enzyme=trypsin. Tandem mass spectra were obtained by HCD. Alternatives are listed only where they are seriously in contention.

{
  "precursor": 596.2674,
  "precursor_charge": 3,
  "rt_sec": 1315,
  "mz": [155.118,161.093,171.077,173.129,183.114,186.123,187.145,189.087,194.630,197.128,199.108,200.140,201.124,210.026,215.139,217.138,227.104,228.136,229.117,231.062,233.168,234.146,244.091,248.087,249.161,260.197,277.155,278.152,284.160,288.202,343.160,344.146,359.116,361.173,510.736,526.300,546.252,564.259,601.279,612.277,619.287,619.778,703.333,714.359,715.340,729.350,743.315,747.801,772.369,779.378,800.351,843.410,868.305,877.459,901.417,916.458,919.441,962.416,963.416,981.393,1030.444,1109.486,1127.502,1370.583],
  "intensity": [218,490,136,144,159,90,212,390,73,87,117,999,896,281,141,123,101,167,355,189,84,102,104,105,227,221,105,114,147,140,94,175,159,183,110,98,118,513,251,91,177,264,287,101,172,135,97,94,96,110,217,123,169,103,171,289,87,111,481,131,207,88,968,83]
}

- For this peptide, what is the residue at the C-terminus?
  That is lysine (K).

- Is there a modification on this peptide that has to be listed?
  No modifications to list.

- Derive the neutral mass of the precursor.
  The calculation (m/z − 1.00728) × 3 returns 1785.780 Da.

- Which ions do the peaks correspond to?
  260.197	y2
526.300	y4
772.369	y6
901.417	y7
1030.444	y8
1127.502	y9
564.259	y9++
1370.583	y11
743.315	y12++
189.087	b2
1109.486	y9-H2O
619.287	y10-H2O++
619.778	y10-NH3++
171.077	b2-H2O
284.160	b3-H2O
161.093	a2
344.146	int(LDD)

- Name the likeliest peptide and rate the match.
  1. STLDDQPEEDMHEIK: 99%

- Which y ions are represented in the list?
  y2, y4, y6, y7, y8, y9, y11 and y12.

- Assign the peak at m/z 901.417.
  The ion at m/z 901.417 is y7, corresponding to the last 7 residues (EDMHEIK), charge 1+.

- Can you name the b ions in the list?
  b2.

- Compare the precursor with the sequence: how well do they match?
  m/z (calc) = 596.2648; error = +4.3 ppm.